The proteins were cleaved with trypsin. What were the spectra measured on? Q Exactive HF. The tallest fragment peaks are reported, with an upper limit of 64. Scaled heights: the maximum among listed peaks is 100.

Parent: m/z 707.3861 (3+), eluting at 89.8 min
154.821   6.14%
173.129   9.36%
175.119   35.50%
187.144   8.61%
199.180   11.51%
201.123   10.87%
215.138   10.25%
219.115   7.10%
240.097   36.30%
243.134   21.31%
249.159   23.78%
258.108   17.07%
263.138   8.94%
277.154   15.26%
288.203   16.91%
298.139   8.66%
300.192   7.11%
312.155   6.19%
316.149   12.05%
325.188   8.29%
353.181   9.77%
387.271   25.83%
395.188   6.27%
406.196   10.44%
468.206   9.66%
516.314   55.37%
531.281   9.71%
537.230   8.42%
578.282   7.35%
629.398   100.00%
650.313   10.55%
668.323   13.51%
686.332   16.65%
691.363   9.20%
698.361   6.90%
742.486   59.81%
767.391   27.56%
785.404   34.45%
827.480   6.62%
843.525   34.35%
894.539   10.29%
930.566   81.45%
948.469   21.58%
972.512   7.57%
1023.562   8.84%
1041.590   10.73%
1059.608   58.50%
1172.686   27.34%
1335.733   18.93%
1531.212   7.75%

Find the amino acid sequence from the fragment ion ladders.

Taking the precursor at m/z 707.3861 with its charge of 3+, we get a neutral mass of 2119.136 Da.

Starting from water plus a proton (19.018), the y series reads from the C-terminus:
y1 175.119: +156.101 = R
y2 288.203: +113.084 = L/I
y3 387.271: +99.068 = V
y4 516.314: +129.043 = E
y5 629.398: +113.084 = L/I
y6 742.486: +113.088 = L/I
y7 843.525: +101.039 = T
y8 930.566: +87.041 = S
y9 1059.608: +129.042 = E
y10 1172.686: +113.078 = L/I
Remaining mass between the last y ion and MH+: 947.46 = a gap (residues unknown)

In the b series, reading runs from the N-terminus and begins at a proton (1.007):
b2 258.108: +257.101 = a gap consistent with A + W, or E + Q
b? 686.332: +428.224 = a gap (residues unknown)
b? 785.404: +99.072 = V
b? 948.469: +163.065 = Y

Putting the steps together: [gap 257.101][gap 428.224]VYLESTLLEVLR. This is not a full sequence. Read L as L or I.

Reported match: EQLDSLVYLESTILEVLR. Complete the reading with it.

257.101: EQ, 257.101 by calculation
428.224: LDSL, 428.227 by calculation
Whole peptide: calculated 2119.141 Da, measured 2119.136.

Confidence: high, 99%
Peaks accounted for:
ion	m/z
y1	175.119
y2	288.203
y3	387.271
y4	516.314
y5	629.398
y6	742.486
y7	843.525
y8	930.566
y9	1059.608
y10	1172.686
b2	258.108
b6	686.332
b7	785.404
b8	948.469
y9-H2O	1041.590
b2-H2O	240.097
b3-H2O	353.181
b4-H2O	468.206
b6-H2O	668.323
b7-H2O	767.391
int SL-CO	173.129
int TI-CO	187.144
int SL	201.123
int TI	215.138
int LE	243.134
int YL-CO	249.159
int VY	263.138
int YL	277.154
int LDS-H2O	298.139
int SLV	300.192
int LDS	316.149
int YLE	406.196